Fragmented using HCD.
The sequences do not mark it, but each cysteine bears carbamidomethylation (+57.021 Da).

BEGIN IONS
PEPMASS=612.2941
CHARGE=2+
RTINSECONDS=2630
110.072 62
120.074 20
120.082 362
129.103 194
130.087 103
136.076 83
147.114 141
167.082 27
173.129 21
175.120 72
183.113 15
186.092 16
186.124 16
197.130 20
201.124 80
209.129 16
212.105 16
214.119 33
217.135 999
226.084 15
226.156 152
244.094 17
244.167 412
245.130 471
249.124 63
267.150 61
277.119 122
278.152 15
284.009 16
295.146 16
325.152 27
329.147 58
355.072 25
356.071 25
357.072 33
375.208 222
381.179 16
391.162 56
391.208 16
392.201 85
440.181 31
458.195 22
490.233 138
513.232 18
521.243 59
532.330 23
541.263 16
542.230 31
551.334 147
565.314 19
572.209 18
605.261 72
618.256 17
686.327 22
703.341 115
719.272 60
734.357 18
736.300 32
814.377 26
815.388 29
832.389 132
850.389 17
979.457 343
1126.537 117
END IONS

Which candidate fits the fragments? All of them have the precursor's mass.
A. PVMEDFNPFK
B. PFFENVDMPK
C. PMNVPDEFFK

Selected: B, PFFENVDMPK. The b and y ions that match come to 3 for A, 12 for B and 2 for C.

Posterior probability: 99%
Interpreted peaks: F immonium at 120.082; y1-H2O+ at 129.103; y1-NH3+ at 130.087; y1+ at 147.114; int NV-CO at 186.124; int NV at 214.119; a2+ at 217.135; int EN-H2O at 226.084; y2-H2O+ at 226.156; int EN at 244.094; y2+ at 244.167; b2+ at 245.130; int FE-CO at 249.124; int FF-CO at 267.150; int FE at 277.119; int FF at 295.146; int NVD at 329.147; y3+ at 375.208; int FEN at 391.162; b3+ at 392.201; y4+ at 490.233; b4+ at 521.243; b5-NH3+ at 618.256; y6-NH3+ at 686.327; y6+ at 703.341; b6+ at 734.357; y7-H2O+ at 814.377; y7+ at 832.389; y8+ at 979.457; y9+ at 1126.537